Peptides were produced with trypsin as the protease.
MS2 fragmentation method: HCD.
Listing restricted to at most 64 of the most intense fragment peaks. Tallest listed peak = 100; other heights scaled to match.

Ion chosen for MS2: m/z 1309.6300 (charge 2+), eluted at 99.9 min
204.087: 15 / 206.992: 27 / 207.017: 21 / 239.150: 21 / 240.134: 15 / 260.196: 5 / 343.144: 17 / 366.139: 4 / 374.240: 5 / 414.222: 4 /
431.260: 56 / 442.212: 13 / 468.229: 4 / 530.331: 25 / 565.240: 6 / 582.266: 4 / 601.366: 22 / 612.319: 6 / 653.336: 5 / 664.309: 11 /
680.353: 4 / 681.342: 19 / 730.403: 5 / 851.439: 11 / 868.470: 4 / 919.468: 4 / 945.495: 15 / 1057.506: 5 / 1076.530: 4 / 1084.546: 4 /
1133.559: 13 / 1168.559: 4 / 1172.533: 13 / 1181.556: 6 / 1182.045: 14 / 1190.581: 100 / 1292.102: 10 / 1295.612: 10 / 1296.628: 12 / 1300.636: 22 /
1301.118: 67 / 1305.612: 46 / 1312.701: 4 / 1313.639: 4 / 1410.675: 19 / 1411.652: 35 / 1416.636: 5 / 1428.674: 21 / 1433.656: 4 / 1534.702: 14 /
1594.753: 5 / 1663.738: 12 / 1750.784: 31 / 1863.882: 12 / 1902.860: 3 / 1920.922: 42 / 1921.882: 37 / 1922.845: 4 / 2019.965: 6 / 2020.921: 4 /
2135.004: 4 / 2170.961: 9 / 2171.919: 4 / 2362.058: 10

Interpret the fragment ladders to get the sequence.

The precursor sits at m/z 1309.6300 with charge 2+, so the neutral mass is 2617.245 Da.

y series | from C-terminus | start H2O + H+ (19.018):
y2 260.196: +241.178 = perhaps K + L/I (order unknown)
y3 374.240: +114.044 = N
y4 431.260: +57.020 = G
y5 530.331: +99.071 = V
y6 601.366: +71.035 = A
y7 730.403: +129.037 = E
y9 945.495: +215.092 = perhaps N + T, or Q + S (order unknown)
y10 1076.530: +131.035 = M
y11 1133.559: +57.029 = G
y12 1190.581: +57.022 = G
y13 1305.612: +115.031 = maybe D
y14 1433.656: +128.044 = Q
y15 1534.702: +101.046 = T
y16 1663.738: +129.036 = E
y17 1750.784: +87.046 = S
y18 1863.882: +113.098 = L/I
y19 1920.922: +57.040 = G
Gap between the last y ion and the whole peptide (MH+): 697.33 = an unresolved gap

b ions, from the N-terminus, starting at a proton (1.007):
b ion 868.470: +867.463 = an unresolved gap
b ion 1084.546: +216.076 = perhaps D + T, or E + S (order unknown)
b ion 1313.639: +229.093 = perhaps Q + T (order unknown)
b ion 1428.674: +115.035 = maybe D

So far the sequence reads [gap 697.33]GLSETQ[gap 115.035]GGM[gap 215.092]EAVGN[gap 241.178], with masses in place of the unread parts. I and L are not distinguished.

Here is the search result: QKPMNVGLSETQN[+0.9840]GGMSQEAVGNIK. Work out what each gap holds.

QKPMNV weighs 697.358, for the gap of 697.33.
N[+0.9840] weighs 115.027, for the gap of 115.035.
SQ weighs 215.091, for the gap of 215.092.
IK weighs 241.179, for the gap of 241.178.
Total: 2617.248 Da calculated, 2617.245 Da from the precursor.

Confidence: 99%
Annotation:
mz,ion
239.150,b2-H2O
240.134,b2-NH3
260.196,y2
343.144,PMN internal
374.240,y3
431.260,y4
442.212,PMNV internal
468.229,b4-NH3
530.331,y5
582.266,b5-NH3
601.366,y6
612.319,PMNVGL internal
680.353,b6-H2O
681.342,b6-NH3
730.403,y7
851.439,b8-NH3
868.470,b8
945.495,y9
1076.530,y10
1084.546,b10
1133.559,y11
1168.559,b11-NH3
1172.533,y23-H2O²⁺
1181.556,y23²⁺
1190.581,y12
1296.628,b12-NH3
1300.636,precursor-H2O²⁺
1301.118,precursor-NH3²⁺
1305.612,y13
1313.639,b12
1410.675,b13-H2O
1411.652,b13-NH3
1416.636,y14-NH3
1428.674,b13
1433.656,y14
1534.702,y15
1663.738,y16
1750.784,y17
1863.882,y18
1902.860,y19-H2O
1920.922,y19
2019.965,y20
2170.961,b21-NH3
2362.058,y23